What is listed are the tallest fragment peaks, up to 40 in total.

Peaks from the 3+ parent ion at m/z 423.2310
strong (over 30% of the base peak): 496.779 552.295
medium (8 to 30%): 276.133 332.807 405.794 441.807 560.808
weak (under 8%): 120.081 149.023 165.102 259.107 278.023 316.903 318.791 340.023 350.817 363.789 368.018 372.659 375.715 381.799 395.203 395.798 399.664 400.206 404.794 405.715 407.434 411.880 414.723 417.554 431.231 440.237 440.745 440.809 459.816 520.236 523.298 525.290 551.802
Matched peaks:
y3	395.203
y4	523.298
y6++	375.715
y7++	440.237
y8++	496.779
y9++	560.808
b2	276.133
y7-H2O++	431.231
y9-H2O++	551.802
y9-NH3++	552.295
b2-NH3	259.107
precursor-NH3+++	417.554
imm F	120.081
Best candidate: FQIEVQKGRY (confidence 0.99)
Modifications: none | Formula: C58H90N16O16 | Calculated mass: 1266.6721 Da | Precursor mass error: -0.7 ppm | Share of listed intensity explained: 58% | From protein: Tyrosine-protein kinase JAK1 (JAK1, P23458) | Protein positions: 498-507 | Species: Homo sapiens | Neutral mass: 1266.671 Da | Stretches of unproven order: V5-Q6, G8-Y10

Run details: The sample analysed here came from Homo sapiens. Conditions of this sample: material: tumor tissue; clinical group: clear cell renal cell carcinoma; extract: HLA class I peptides (W6/32 immunoprecipitation). No protease step here; the peptides were measured undigested. Tandem mass spectra were obtained on LTQ Orbitrap by means of CID fragmentation.